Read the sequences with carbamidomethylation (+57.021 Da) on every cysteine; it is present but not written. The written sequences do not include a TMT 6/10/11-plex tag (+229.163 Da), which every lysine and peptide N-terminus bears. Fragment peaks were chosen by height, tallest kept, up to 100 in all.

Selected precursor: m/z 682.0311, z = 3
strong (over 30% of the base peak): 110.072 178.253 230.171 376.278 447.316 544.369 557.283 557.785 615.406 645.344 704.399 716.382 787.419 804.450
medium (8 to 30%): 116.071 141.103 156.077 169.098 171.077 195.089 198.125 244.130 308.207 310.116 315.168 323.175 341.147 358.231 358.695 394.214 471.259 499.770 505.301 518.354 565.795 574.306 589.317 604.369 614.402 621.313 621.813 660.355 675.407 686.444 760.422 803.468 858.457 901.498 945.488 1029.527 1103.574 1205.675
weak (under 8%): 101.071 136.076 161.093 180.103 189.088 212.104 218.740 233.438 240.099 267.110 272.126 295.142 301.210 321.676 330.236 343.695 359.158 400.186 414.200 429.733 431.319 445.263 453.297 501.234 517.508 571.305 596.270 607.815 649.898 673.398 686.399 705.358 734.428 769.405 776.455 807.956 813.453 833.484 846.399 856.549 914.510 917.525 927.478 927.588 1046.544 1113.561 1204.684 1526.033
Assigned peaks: y1 +K at 376.278, y2 +A at 447.316, y3 +P at 544.369, y4 +C at 704.399, y5 +V at 803.468, y8 +GDQ at 1103.574, b1 +Q at 358.231, b2 +F at 505.301, b3 +V at 604.369, b4 +A at 675.407, b5 +E at 804.450, b6^2 +H at 471.259, b7^2 +G at 499.770, b8 +D at 1113.561, b8^2 at 557.283, b9^2 +Q at 621.313, y6-17 at 914.510, y7-17 at 1029.527, b5-17 at 787.419, a1 at 330.236, a5 at 776.455, HGD internal at 310.116, GDQV internal at 400.186, imm. Q at 101.071, imm. H at 110.072, tag ion at 230.171, b8^2+i at 557.785, b9^2+i at 621.813
Proposed sequence: QFVAEHGDQVCPAK, near certain
Modifications: only the fixed ones
Chemical formula: C84[13C]8H144N22[15N]2O26S
Calculated monoisotopic mass: 2043.0613 Da
Bonds covered: 13 of 13
Source protein: Alkyl hydroperoxide reductase C (Dhaf_0476, B8FTZ4)
Location: 156-169
Taxon: Desulfitobacterium hafniense
Order taken from the database: none

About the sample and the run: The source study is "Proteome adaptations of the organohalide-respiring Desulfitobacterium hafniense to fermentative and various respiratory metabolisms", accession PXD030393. Species sampled: Desulfitobacterium hafniense DCB-2. The sample: strain: DCB-2; material: cells; extract: OFF-Gel peptide fraction; fraction: 05. The proteins had been digested by trypsin. Which instrument and fragmentation? Orbitrap Fusion Lumos and HCD.